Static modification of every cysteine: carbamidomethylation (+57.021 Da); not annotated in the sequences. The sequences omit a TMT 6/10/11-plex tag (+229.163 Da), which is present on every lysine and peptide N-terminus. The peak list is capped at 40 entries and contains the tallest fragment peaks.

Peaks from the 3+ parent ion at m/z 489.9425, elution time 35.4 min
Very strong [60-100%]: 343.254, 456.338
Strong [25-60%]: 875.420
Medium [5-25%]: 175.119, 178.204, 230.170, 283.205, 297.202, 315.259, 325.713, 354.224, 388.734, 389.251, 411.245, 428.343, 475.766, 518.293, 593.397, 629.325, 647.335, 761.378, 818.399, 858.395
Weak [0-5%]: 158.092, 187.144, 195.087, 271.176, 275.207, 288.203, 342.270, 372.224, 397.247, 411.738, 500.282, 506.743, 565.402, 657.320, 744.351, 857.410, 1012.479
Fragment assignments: 175.119 -> y1 +R | 288.203 -> y2 +L | 389.251 -> y3 +T | 518.293 -> y4 +E | 647.335 -> y5 +E | 761.378 -> y6 +N | 818.399 -> y7 +G | 875.420 -> y8 +G | 1012.479 -> y9 +H | 506.743 -> y9++ | 343.254 -> b1 +L | 456.338 -> b2 +I | 593.397 -> b3 +H | 297.202 -> b3++ | 325.713 -> b4++ +G | 354.224 -> b5++ +G | 411.245 -> b6++ +N | 475.766 -> b7++ +E | 158.092 -> y1-NH3 | 271.176 -> y2-NH3 | 372.224 -> y3-NH3 | 500.282 -> y4-H2O | 629.325 -> y5-H2O | 744.351 -> y6-NH3 | 857.410 -> y8-H2O | 858.395 -> y8-NH3 | 315.259 -> a1 | 428.343 -> a2 | 565.402 -> a3 | 195.087 -> int. HG | 230.170 -> cleaved tag
Proposed sequence: LIHGGNEETLR 0.99
PTMs: only the fixed ones
Molecular formula: C60[13C]4H107N18[15N]O20
Calculated monoisotopic mass: 1466.8044 Da
Precursor error: +0.8 ppm
Intensity explained: 92%
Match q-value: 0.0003
Source protein: Carnitine O-palmitoyltransferase 2, mitochondrial (Cpt2, P52825)
Position in protein: 306-316
Precursor neutral mass: 1466.806 Da
Order not shown by the fragments: none

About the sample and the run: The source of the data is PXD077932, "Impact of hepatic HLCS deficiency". Derived from Mus musculus. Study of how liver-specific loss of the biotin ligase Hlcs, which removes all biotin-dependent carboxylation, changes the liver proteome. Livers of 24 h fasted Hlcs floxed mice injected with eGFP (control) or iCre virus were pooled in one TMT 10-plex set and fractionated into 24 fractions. Conditions of this sample: run type: fraction series; material: liver; genotype: Hlcs floxed; time: 24 h fasted; tmt mix: eGFP-injected control and iCre-injected Hlcs liver knockout; fraction: 15. The protein sample was treated with trypsin for digestion. MS/MS on Orbitrap Fusion Lumos, fragmentation by HCD.